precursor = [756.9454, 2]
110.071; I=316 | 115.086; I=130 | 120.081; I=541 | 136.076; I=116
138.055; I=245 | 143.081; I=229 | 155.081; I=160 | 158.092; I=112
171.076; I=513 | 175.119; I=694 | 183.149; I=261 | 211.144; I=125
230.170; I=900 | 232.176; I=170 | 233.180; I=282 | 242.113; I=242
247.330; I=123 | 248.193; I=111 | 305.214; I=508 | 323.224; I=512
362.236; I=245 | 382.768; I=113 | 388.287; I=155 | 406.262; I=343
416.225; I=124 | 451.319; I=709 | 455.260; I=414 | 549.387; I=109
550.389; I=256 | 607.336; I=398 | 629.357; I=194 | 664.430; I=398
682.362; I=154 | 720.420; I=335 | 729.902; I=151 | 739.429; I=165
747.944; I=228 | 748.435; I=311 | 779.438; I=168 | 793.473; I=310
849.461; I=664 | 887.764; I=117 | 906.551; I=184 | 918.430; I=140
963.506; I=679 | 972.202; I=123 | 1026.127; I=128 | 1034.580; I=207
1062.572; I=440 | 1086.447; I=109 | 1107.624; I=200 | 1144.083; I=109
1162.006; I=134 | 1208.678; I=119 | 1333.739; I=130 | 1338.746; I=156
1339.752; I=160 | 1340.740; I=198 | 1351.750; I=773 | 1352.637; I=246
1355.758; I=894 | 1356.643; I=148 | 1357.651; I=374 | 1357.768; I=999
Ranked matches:
1. (tmtpro)-TSNLENVK(tmtpro)	0.99
PTMs: a TMTpro tag on the N-terminus and a TMTpro tag on K8 | Precursor mass error: -2.8 ppm | Intensity explained: 32% | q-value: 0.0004 | Precursor neutral mass: 1511.876 Da
Fragment assignments: 451.319 y_1; 550.389 y_2; 664.430 y_3; 793.473 y_4; 906.551 y_5; 1107.624 y_7; 406.262 b_1; 607.336 b_3; 720.420 b_4; 849.461 b_5; 963.506 b_6; 1062.572 b_7; 1034.580 a_7; 747.944 precursor-H2O²⁺; 748.435 precursor-NH3²⁺; 305.214 whole tag

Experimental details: Species sampled: Homo sapiens. The proteins were cleaved with trypsin. The instrument in this experiment was Orbitrap Exploris 480; ions were fragmented by HCD.